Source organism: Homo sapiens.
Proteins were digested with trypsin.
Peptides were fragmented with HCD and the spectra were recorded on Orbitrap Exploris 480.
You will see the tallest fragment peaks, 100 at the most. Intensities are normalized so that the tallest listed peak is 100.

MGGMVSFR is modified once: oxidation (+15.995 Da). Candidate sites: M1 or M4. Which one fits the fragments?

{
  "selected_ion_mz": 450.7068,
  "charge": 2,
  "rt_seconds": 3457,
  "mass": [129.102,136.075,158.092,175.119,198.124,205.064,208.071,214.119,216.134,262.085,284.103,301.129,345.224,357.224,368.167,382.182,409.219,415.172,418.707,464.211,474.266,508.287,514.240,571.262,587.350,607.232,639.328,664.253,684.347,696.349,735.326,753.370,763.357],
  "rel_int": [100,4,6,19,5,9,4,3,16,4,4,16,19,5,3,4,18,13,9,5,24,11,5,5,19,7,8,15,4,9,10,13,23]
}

ion(s): b2 at 205.064, y6 at 696.349 and y7 at 753.370 | fits: M1 | does not fit: M4. The modified residue is M1: M[Oxidation]GGMVSFR.

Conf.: firm, 99%
Assigned peaks:
175.119,y1
409.219,y3
508.287,y4
639.328,y5
696.349,y6
753.370,y7
205.064,b2
262.085,b3
158.092,y1-NH3
418.707,precursor-CH4SO++